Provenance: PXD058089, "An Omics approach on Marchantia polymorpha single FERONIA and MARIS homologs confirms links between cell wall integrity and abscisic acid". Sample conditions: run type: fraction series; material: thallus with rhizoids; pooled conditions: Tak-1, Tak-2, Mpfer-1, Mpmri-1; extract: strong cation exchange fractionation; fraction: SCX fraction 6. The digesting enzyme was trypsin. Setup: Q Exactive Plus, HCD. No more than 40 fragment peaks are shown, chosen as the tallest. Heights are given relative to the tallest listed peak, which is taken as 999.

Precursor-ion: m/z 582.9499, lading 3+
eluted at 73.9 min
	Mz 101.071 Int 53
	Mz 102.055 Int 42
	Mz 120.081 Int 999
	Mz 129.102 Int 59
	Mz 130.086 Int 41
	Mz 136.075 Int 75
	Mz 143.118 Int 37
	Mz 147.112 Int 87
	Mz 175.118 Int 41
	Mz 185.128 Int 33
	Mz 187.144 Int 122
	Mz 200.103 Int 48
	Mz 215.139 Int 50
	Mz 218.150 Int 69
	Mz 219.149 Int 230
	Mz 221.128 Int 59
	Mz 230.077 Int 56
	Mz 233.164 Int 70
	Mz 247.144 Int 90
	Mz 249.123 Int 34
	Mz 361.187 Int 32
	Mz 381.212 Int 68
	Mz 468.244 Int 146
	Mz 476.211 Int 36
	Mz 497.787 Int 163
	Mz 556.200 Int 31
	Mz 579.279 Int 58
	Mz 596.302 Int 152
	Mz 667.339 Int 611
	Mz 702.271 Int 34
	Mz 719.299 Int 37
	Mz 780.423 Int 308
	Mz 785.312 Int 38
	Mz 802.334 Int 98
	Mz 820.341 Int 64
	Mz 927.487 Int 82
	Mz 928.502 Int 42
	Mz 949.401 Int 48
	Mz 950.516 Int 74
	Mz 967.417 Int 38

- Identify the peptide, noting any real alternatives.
  FVNDGGETFIAQSYAK
Estimated confidence: very high, 99%
Other contenders: none

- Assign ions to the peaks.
  101.07 immonium Q, 102.06 immonium E, 120.08 immonium F, 129.10 y1-H2O, 130.09 y1-NH3, 136.08 immonium Y, 147.11 y1, 185.13 int IA, 200.10 int AQ, 218.15 y2, 219.15 a2, 221.13 int TF-CO, 230.08 int ND, 247.14 b2, 249.12 int TF, 361.19 b3, 381.21 y3, 468.24 y4, 476.21 b4, 579.28 y5-NH3, 596.30 y5, 667.34 y6, 702.27 b7-NH3, 719.30 b7, 780.42 y7, 802.33 b8-H2O, 820.34 b8, 927.49 y8, 949.40 b9-H2O, 967.42 b9